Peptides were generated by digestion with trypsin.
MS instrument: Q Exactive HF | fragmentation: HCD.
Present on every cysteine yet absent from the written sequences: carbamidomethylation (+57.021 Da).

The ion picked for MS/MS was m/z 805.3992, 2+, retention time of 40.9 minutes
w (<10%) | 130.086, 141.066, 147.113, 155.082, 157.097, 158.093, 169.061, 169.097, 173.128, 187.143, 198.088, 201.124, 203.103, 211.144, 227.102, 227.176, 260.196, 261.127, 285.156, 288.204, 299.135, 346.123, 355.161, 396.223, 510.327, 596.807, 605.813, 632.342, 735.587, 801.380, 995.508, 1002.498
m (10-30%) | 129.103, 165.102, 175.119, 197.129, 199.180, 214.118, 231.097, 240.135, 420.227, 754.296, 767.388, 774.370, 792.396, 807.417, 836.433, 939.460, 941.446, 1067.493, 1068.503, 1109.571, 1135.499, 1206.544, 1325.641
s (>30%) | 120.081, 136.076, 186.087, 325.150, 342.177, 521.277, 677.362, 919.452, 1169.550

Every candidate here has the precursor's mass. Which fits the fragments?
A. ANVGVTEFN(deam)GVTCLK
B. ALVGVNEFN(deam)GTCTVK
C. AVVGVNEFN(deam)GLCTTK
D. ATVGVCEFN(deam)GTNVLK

ANVGVTEFN(deam)GVTCLK, listed as A. Matched b and y ions per candidate: 13 for A, 2 for B, 2 for C and 2 for D.

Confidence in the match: 99%
Matched peaks: 120.08 = F immonium, 129.10 = y1-18, 130.09 = y1-17, 147.11 = y1, 157.10 = int. VG, 158.09 = a2, 169.06 = b2-17, 173.13 = int. VT-28, 186.09 = b2, 201.12 = int. VT, 203.10 = int. TE-28, 214.12 = int. NV, 231.10 = int. TE, 260.20 = y2, 285.16 = b3, 325.15 = b4-17, 342.18 = b4, 420.23 = y3, 521.28 = y4, 677.36 = y6, 792.40 = y7, 801.38 = b8-17, 939.46 = y8, 1068.50 = y9, 1169.55 = y10, 1325.64 = y12